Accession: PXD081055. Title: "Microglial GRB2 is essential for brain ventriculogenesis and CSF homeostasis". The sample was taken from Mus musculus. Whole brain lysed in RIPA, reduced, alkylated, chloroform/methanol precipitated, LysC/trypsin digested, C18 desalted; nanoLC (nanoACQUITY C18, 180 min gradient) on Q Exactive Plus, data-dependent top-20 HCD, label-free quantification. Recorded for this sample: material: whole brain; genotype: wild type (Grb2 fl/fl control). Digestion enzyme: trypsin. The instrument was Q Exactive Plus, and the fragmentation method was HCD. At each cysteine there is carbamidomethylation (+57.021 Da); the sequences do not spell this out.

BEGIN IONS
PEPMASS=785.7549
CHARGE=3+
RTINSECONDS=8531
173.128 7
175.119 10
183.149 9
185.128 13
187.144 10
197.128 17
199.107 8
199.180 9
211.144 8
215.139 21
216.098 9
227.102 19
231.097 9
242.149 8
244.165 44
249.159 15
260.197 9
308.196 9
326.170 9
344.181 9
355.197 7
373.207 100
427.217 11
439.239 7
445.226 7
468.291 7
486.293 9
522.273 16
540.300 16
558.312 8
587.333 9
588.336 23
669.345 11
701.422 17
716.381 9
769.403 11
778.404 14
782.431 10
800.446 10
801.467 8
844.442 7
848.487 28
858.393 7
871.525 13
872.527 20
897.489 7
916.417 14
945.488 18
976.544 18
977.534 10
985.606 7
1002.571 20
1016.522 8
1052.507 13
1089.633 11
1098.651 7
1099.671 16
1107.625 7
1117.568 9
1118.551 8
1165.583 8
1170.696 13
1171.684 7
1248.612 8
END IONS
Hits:
  ITLTEIEPPLMTATQETIPEK [0.90]
Modifications: none
Calculated mass: 2354.2291 Da
Cleavages seen: 13 of 20
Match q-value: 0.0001
Protein's organism: Mus musculus
Measured neutral mass: 2354.243 Da
Fragment annotation: y3 (373.21), y4 (486.29), y5 (587.33), y6 (716.38), y7 (844.44), y8 (945.49), y9 (1016.52), y10 (1117.57), y11 (1248.61), y14²⁺ (778.40), b2 (215.14), b5 (558.31), b7 (800.45), b8 (897.49), b10 (1107.63), y3-H2O (355.20), y14-H2O²⁺ (769.40), b2-H2O (197.13), b5-H2O (540.30), b7-H2O (782.43), a2 (187.14), int PL-CO (183.15), int EP-CO (199.11), int PL (211.14), int EP (227.10), int TE (231.10), int PPL (308.20), int LTE-H2O (326.17), int LTE (344.18), int PPLM (439.24), int TLTE (445.23)
Probably co-isolated: VAMQDATAQMAM[+15.9949]LQFISSGLPK, 3+, precursor 785.39. Ions: y2 (244.17), y6 (588.34), y7 (701.42), y8 (848.49), b9 (916.42), y9 (976.54), y10 (1089.63)